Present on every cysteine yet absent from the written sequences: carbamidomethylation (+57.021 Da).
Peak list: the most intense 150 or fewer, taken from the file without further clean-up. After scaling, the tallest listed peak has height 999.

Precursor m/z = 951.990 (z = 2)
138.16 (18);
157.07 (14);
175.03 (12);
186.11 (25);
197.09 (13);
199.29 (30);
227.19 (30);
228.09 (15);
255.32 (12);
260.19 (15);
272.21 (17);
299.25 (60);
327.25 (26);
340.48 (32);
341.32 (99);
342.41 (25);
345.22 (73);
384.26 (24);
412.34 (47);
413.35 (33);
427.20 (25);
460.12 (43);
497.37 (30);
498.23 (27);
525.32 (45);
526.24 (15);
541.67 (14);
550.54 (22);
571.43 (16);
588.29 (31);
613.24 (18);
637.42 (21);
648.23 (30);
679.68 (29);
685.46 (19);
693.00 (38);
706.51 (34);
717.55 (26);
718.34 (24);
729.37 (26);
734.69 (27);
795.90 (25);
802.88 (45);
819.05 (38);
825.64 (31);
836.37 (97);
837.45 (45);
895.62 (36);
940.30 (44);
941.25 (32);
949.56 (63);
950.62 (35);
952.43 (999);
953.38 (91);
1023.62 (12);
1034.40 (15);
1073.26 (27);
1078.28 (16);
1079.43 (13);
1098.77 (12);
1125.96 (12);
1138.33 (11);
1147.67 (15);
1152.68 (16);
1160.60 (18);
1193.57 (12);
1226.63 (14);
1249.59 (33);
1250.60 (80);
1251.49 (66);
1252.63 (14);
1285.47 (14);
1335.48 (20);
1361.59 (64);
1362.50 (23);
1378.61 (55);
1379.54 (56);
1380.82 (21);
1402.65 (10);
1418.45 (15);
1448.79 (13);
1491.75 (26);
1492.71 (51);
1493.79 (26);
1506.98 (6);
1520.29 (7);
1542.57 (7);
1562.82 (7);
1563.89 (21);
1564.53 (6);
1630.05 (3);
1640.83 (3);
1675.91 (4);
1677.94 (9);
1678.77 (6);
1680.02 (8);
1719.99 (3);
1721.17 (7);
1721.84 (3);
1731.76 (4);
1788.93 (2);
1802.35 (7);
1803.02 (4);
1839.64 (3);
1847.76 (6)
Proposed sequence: ILNALQGN[+0.9840]EISTSTDPTK
Posterior probability: 0.98
Modifications: deamidation on N8
Explained intensity: 30%
From protein: Apolipoprotein Bb, tandem duplicate 1 isoform X1 (apobb.1, A0A8M2B7H0)
Organism: Danio rerio
Measured neutral mass: 1901.965 Da
Residues the ladder does not order: S11-T12, S13-T14, P16-K18
Annotated peaks: a2 = 199.29 | b2 = 227.19 | y3-H2O = 327.25 | b3 = 341.32 | y3 = 345.22 | a4 = 384.26 | b4 = 412.34 | y4 = 460.12 | a5 = 497.37 | b5 = 525.32 | b5 13C = 526.24 | y6 = 648.23 | b8 = 825.64 | y8 = 836.37 | y8 13C = 837.45 | y17 2+ = 895.62 | y9 = 949.56 | y9 13C = 950.62 | y11 = 1193.57 | y12 = 1250.60 | y12 13C = 1251.49 | y13 = 1378.61 | y13 13C = 1379.54 | y14 = 1491.75 | y15 = 1562.82

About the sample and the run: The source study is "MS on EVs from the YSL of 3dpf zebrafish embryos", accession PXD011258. The sample was taken from Danio rerio. Sample conditions: material: extracellular vesicles. The protease here was trypsin. Instrument: LTQ Orbitrap; fragmentation: HCD. MS2 resolution: low (0.5 m/z tolerance).